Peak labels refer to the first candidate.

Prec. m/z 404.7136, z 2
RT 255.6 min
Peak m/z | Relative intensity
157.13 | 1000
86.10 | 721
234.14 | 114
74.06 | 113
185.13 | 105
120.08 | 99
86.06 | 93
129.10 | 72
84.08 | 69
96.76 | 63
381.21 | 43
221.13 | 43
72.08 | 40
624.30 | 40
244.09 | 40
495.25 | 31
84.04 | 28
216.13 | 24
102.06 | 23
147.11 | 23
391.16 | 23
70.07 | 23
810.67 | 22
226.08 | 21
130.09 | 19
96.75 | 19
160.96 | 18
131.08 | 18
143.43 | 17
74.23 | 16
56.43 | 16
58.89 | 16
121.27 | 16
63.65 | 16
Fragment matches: 147.11 y1 | 234.14 y2 | 381.21 y3 | 495.25 y4 | 624.30 y5 | 185.13 b2 | 129.10 y1-18 | 130.09 y1-17 | 216.13 y2-18 | 157.13 a2 | 226.08 int(EN-18) | 244.09 int(EN) | 391.16 int(ENF) | 84.04 imm E-18 | 84.08 imm K-17 | 86.10 imm L/I | 102.06 imm E | 120.08 imm F
Call: AIENFSK (almost certain)
PTMs: none
Elemental formula: C36H57N9O12
Backbone bonds with an ion: 5 of 6
Observed mass: 807.413 Da
Order not fixed by the main ion series: A1-I2

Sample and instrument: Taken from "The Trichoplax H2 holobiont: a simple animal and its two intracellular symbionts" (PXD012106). Biological source: Trichoplax sp. H2. Sample conditions: material: whole animals. The enzyme used for digestion was trypsin. Setup: Q Exactive, HCD.